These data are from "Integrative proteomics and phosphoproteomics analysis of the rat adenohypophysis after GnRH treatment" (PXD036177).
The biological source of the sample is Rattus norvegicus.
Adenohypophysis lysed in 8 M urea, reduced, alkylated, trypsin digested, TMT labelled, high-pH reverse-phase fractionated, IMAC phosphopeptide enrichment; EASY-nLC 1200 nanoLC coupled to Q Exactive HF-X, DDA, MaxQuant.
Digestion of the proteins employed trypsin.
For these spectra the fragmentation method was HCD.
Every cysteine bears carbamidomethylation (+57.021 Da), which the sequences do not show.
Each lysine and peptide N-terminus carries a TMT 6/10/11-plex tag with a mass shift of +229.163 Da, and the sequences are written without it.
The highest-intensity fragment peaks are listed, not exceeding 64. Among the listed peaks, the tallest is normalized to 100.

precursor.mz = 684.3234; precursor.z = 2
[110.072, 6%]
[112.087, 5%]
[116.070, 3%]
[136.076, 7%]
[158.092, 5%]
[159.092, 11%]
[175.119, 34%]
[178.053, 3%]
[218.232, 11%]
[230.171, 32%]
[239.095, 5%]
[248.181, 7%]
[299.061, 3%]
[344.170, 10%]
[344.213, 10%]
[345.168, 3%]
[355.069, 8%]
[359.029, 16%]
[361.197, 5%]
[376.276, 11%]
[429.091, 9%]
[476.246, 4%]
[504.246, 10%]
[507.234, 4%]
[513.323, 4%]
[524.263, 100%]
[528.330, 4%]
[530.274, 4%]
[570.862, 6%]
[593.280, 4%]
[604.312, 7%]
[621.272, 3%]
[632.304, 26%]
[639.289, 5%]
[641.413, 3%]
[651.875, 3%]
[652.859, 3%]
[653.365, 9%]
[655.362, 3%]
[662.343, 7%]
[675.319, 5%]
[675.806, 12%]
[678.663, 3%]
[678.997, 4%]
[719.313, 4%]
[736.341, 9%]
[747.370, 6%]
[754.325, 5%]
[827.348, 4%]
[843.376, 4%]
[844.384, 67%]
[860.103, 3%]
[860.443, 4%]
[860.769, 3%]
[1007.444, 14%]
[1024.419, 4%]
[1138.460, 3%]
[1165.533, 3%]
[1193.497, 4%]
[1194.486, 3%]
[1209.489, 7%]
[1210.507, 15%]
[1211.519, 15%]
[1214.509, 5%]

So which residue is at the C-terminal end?
Arginine [R].

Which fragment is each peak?
175.119  y1
361.197  y2
524.263  y3
639.289  y4
736.341  y5
1024.419  y7
344.213  b1
504.246  b2
632.304  b3
844.384  b5
1007.444  b6
158.092  y1-NH3
344.170  y2-NH3
507.234  y3-NH3
719.313  y5-NH3
827.348  b5-NH3
476.246  a2
604.312  a3
675.319  precursor-H2O^2
675.806  precursor-NH3^2
112.087  imm(R-NH3)
136.076  imm(Y)
159.092  imm(W)
230.171  cleaved tag

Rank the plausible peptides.
NCQPN[Deamidated]YWR (confidence 0.99)

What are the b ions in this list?
b1, b2, b3, b5 and b6.